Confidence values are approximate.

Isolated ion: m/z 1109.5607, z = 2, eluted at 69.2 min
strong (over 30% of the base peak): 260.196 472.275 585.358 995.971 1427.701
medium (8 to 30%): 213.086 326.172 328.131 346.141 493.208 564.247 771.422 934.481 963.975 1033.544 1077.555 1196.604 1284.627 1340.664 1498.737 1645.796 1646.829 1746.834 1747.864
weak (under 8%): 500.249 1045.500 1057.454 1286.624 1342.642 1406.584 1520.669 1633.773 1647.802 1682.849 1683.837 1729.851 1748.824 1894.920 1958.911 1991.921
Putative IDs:
* KVPTM[Oxidation]FASGSYVYGELPDLK (prob. 0.99)
Modified residues: oxidation on M5
Calculated mass: 2217.1028 Da
Mass error: +1.8 ppm
Share of listed intensity explained: 84%
Cleavages seen: 13 of 19
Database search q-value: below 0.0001
Order taken from the database: P3-M5, G9-S10, G14-E15, P17-D18, L19-K20
Ions assigned:
m/z 260.196: y2
m/z 472.275: y4
m/z 585.358: y5
m/z 771.422: y7
m/z 934.481: y8
m/z 1033.544: y9
m/z 1196.604: y10
m/z 1340.664: y12
m/z 1427.701: y13
m/z 1498.737: y14
m/z 1645.796: y15
m/z 995.971: y18^2
m/z 1045.500: y19^2
m/z 1284.627: b12
m/z 1746.834: b16
m/z 1958.911: b18
m/z 963.975: y18-CH4SO^2
m/z 1894.920: b18-CH4SO
m/z 1077.555: precursor-CH4SO^2
m/z 213.086: int PD
m/z 326.172: int LPD
m/z 328.131: int PTM[Oxidation]-H2O
m/z 346.141: int PTM[Oxidation]
m/z 493.208: int PTM[Oxidation]F
m/z 564.247: int PTM[Oxidation]FA

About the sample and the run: Sample source (organism): Nasonia vitripennis. The proteins were cleaved with trypsin. What were the spectra measured on? Q Exactive HF.